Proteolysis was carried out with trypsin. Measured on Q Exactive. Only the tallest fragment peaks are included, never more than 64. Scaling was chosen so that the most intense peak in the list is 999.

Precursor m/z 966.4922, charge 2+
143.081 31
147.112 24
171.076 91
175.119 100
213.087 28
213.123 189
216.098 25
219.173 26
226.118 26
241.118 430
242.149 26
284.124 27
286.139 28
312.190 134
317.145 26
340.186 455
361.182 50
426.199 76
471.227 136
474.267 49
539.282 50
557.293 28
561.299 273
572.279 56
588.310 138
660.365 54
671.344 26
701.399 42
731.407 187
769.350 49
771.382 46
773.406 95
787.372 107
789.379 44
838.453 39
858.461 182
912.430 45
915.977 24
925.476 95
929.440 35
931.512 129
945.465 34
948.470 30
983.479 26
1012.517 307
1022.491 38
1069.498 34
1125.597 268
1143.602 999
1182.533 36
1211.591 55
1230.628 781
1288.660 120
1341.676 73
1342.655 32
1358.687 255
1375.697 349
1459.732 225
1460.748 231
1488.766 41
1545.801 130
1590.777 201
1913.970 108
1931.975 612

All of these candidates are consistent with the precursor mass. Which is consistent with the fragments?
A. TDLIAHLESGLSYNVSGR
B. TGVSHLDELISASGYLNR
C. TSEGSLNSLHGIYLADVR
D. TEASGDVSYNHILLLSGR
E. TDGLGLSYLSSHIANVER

E, peptide TDGLGLSYLSSHIANVER. For the b and y ions, the match counts are 3 for A, 2 for B, 2 for C, 2 for D and 15 for E.

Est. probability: 98%
Ions assigned: 175.119 is y(1); 286.139 is internal-DGL; 426.199 is b(5)-H2O; 539.282 is b(6)-H2O; 557.293 is b(6); 588.310 is y(5); 701.399 is y(6); 773.406 is y(14)^2+; 789.379 is b(8)-H2O; 838.453 is y(7); 858.461 is y(16)^2+; 915.977 is y(17)^2+; 925.476 is y(8); 1012.517 is y(9); 1125.597 is y(10); 1288.660 is y(11); 1358.687 is y(12)-NH3; 1375.697 is y(12); 1488.766 is y(13); 1545.801 is y(14); 1931.975 is precursor